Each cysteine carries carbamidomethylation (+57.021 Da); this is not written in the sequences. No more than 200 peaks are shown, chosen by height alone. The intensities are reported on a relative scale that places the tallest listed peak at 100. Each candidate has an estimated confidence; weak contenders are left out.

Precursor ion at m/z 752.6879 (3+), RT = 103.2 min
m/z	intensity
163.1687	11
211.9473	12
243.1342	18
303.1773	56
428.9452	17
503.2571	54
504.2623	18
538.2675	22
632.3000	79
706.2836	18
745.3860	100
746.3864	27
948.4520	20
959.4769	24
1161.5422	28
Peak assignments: y2 +QR 303.1773, y4 +AE 503.2571, y5 +E 632.3000, y6 +L 745.3860, y8 +DV 959.4769, y10 +SD 1161.5422, b8 948.4520, int LE 243.1342, y4 iso1 504.2623, y6 iso1 746.3864
Peptide: EPFSLTCLFSDDVLEAEQR - 90%
Mods: only the fixed ones; Share of listed intensity explained: 84%; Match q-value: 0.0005; Organism: Mus musculus; Observed mass: 2255.042 Da; Residues whose order the peaks leave open: E1-L8, S10-D11, D12-V13, A16-E17, Q18-R19

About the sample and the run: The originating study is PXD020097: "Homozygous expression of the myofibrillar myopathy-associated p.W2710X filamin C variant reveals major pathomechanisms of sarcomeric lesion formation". Species: Mus musculus. Recorded for this sample: material: soleus muscle fiber sarcoplasm, laser-microdissected; extract: tryptic digest. Protease used: trypsin. The mass spectrometer was Q Exactive.